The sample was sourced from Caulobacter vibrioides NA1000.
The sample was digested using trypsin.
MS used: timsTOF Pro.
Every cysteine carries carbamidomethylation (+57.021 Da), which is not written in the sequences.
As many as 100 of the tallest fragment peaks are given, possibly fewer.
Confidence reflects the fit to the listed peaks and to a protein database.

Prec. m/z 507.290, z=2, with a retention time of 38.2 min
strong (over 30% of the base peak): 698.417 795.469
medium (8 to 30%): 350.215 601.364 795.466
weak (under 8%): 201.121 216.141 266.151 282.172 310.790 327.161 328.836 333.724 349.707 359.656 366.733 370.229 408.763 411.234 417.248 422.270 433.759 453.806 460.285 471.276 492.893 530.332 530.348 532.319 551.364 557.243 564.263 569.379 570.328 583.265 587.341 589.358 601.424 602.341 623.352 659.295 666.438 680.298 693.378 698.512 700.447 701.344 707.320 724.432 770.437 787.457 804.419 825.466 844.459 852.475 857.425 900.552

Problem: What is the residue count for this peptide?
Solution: It has 9 residues.

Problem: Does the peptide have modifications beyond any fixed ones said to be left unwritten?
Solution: No reportable modification.

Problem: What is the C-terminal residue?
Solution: Glutamate, i.e. E.

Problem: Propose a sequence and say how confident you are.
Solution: FAPPALLRE
Estimated confidence: 0.99

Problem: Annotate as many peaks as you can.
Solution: 795.469 y7 | 698.417 y6 | 601.364 y5 | 349.707 y6^2+ | 530.332 y4 | 417.248 y3 | 433.759 b8^2+ | 551.364 internal-PALLR | 266.151 internal-APP

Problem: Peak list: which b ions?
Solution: b8.

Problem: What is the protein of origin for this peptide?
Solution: Multifunctional fatty acid oxidation complex subunit alpha FadJ (CCNA_00074, A0A0H3C4F3), residues 705 to 713.